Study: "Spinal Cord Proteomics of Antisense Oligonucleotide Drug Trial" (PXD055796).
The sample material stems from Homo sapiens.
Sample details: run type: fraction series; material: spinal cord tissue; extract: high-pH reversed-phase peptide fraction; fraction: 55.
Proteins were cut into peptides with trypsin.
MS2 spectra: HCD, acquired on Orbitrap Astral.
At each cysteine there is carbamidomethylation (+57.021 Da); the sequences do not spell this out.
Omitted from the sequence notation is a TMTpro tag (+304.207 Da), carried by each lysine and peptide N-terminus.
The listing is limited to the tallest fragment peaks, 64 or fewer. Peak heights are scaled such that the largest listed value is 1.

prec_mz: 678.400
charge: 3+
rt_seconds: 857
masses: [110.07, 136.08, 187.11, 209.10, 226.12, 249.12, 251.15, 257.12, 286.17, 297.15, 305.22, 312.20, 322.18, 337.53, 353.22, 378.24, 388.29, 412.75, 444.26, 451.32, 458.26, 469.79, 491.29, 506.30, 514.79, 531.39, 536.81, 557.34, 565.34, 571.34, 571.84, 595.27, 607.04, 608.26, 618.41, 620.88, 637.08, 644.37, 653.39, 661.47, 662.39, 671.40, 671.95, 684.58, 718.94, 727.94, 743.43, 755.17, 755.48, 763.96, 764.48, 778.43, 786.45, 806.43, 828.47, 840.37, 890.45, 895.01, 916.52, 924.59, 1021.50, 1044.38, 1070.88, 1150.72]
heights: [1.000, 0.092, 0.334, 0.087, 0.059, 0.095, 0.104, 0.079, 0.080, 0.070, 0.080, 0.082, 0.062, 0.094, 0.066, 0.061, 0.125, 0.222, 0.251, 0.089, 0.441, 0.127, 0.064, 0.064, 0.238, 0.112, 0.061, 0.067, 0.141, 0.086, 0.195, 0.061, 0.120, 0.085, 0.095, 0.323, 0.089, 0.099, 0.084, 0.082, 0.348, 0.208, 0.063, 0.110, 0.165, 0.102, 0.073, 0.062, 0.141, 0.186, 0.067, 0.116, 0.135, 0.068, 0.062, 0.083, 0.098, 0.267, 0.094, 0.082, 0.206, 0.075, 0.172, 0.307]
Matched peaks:
imm(H) 110.07
y2 187.11
internal AH 209.10
internal HL 251.15
intact tag 305.22
b4^2 378.24
b5^2 458.26
b6^2 514.79
b2 531.39
b7^2 571.34
b3 618.41
b8^2 620.88
b9-H2O^2 662.39
b9^2 671.40
b10-H2O^2 718.94
b10^2 727.94
b4 755.48
Proposed sequence: LLSHCLLVTLAAHLPA
Posterior probability: 99%
Elemental formula: C87[13C]7H158N22[15N]2O23S; Calculated monoisotopic mass: 2032.1828 Da; Share of listed intensity explained: 43%; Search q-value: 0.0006; Taxon: Homo sapiens